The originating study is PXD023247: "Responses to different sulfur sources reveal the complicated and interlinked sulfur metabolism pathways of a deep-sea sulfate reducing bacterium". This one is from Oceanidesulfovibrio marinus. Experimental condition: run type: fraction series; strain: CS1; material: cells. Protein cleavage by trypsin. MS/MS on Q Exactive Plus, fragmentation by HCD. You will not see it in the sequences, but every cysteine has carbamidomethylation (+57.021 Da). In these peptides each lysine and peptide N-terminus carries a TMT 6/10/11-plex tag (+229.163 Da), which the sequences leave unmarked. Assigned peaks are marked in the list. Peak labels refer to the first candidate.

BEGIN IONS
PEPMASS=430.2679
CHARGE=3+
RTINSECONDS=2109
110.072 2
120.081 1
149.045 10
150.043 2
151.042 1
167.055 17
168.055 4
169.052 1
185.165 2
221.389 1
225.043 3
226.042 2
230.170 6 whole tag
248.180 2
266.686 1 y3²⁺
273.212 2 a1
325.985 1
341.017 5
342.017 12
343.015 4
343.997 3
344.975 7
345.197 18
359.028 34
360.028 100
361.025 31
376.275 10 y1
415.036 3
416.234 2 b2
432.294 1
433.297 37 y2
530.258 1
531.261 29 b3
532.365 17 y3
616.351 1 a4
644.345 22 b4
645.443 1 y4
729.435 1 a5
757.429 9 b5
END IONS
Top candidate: ADDILVGK (very high)
Calculated mass: 1287.7804 Da; Precursor mass error: +1.1 ppm; Intensity explained: 34%; Backbone bonds with an ion: 6 of 7; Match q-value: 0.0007; Source protein: DNA-directed RNA polymerase subunit beta (rpoB, A0ABX6NLD5); Position in protein: 879-886; Species: Oceanidesulfovibrio marinus; Measured neutral mass: 1287.782 Da; Residues the ladder does not order: A1-D2